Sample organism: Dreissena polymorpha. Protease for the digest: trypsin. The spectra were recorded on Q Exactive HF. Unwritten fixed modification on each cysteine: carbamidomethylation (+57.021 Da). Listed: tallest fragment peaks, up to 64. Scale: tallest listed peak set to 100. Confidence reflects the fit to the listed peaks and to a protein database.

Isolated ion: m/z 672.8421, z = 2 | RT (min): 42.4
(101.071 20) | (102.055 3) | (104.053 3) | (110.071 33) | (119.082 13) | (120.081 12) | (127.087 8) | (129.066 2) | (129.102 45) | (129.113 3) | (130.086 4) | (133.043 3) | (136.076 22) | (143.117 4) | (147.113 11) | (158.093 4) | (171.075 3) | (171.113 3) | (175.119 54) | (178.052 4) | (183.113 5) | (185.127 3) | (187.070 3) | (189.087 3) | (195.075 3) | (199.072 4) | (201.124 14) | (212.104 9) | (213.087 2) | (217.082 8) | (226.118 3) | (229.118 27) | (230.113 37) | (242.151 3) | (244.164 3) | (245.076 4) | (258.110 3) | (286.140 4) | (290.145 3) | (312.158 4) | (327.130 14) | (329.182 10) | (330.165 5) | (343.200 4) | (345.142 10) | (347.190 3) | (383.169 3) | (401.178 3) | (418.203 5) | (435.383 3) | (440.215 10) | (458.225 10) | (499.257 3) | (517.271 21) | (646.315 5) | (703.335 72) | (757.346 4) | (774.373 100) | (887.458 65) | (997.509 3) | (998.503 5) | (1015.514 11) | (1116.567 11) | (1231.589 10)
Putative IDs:
* IDTQLAGEVQDR (confident)
Modifications: none | Elemental formula: C55H93N17O22 | Precursor mass error: +1.1 ppm | Bonds covered: 11 of 11 | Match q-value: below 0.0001 | Protein match: RH1 domain-containing protein (DPMN_107133, A0A9D4K6K6) | Residues: 337-348 | Observed mass: 1343.670 Da | Order taken from the database: none
Labelled peaks: 101.071 Q immonium, 102.055 E immonium, 129.066 internal-AG, 129.113 R immonium, 158.093 y1-17, 175.119 y1, 185.127 internal-LA, 187.070 internal-GE, 189.087 internal-DT-28, 199.072 internal-DT-18, 201.124 a2, 212.104 internal-TQ-18, 217.082 internal-DT, 229.118 b2, 230.113 internal-TQ, 242.151 internal-QL, 258.110 internal-AGE, 286.140 internal-GEV, 290.145 y2, 312.158 b3-18, 327.130 internal-DTQ-18, 330.165 b3, 345.142 internal-DTQ, 401.178 y3-17, 418.203 y3, 440.215 b4-18, 458.225 b4, 499.257 y4-18, 517.271 y4, 646.315 y5, 703.335 y6, 757.346 y7-17, 774.373 y7, 887.458 y8, 997.509 y9-18, 1015.514 y9, 1116.567 y10, 1231.589 y11